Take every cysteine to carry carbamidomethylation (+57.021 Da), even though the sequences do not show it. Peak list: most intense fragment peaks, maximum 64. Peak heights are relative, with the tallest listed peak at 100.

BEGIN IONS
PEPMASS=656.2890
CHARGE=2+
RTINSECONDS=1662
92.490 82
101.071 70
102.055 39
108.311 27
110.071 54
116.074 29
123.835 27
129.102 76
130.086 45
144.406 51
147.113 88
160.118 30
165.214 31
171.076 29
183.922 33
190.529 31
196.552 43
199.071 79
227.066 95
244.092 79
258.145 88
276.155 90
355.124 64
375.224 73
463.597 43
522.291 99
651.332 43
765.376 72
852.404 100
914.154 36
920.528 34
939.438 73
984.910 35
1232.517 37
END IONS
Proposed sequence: EDQSSNEFVEK (confidence 99%)
Mods: none; Formula: C54H82N14O24; Monoisotopic mass: 1310.5626 Da; Mass error: +0.6 ppm; Explained intensity: 62%; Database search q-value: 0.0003; From protein: Sorting nexin-2 (SNX2, A0A671UT52); Location: 214-224; Measured neutral mass: 1310.563 Da
Identified fragments: 147.11 (y(1)) | 276.16 (y(2)) | 375.22 (y(3)) | 522.29 (y(4)) | 651.33 (y(5)) | 765.38 (y(6)) | 852.40 (y(7)) | 939.44 (y(8)) | 129.10 (y(1)-H2O) | 130.09 (y(1)-NH3) | 258.15 (y(2)-H2O) | 227.07 (b(2)-H2O) | 355.12 (b(3)-H2O) | 102.06 (a(1)) | 244.09 (DQ internal) | 101.07 (immonium Q)

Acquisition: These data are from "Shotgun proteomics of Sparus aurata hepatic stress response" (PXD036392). Organism of origin: Sparus aurata. Protein digestion was performed with trypsin. Tandem mass spectra were obtained on Q Exactive.